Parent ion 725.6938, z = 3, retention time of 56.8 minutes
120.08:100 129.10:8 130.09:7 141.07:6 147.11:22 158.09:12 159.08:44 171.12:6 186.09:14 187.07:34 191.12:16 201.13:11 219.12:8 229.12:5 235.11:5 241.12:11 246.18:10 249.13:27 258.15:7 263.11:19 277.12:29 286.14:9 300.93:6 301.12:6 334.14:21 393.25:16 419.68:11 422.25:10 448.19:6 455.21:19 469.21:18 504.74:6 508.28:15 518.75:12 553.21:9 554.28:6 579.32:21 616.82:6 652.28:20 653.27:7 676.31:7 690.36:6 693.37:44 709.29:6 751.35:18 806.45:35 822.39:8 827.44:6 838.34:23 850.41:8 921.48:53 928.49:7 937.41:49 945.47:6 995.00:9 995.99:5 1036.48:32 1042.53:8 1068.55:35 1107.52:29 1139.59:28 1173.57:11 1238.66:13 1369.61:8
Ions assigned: F immonium = 120.08, y1-H2O = 129.10, y1-NH3 = 130.09, y1 = 147.11, int. NA-CO = 158.09, a2 = 159.08, int. AV = 171.12, int. NA = 186.09, b2 = 187.07, int. AF-CO = 191.12, int. EV-CO = 201.13, int. AF = 219.12, int. EV = 229.12, int. FD-CO = 235.11, y2 = 246.18, a3 = 258.15, int. FD = 263.11, b3 = 286.14, int. NAD = 301.12, int. AFD = 334.14, y3 = 393.25, b8++ = 419.68, int. NADF = 448.19, b9++ = 469.21, y4 = 508.28, b10++ = 518.75, y5 = 579.32, b13-H2O++ = 676.31, y6 = 693.37, b7 = 709.29, y7 = 806.45, b8 = 838.34, y8 = 921.48, b9 = 937.41, y17++ = 945.47, y18++ = 995.00, b10 = 1036.48, y9 = 1068.55, b11 = 1107.52, y10 = 1139.59, y11 = 1238.66, b13 = 1369.61
Peptide matches:
1. N(+0.98)AVDNGHEVVAFDLNADFVK, high, 95%
PTMs: deamidation on N1 | Molecular formula: C96H143N25O33 | Theoretical neutral mass: 2174.0280 Da | Precursor error: +14.5 ppm | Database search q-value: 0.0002 | Measured neutral mass: 2174.060 Da | Order not fixed by the main ion series: N1-A2, D4-H7

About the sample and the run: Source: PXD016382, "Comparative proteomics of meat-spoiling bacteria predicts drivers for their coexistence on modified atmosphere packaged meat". Conditions of this sample: material: bacterial cells; medium: meat simulation medium; time: exponential growth phase. Peptides were produced with trypsin as the protease. For these measurements the instrument was Q Exactive HF-X and fragmentation was done by HCD.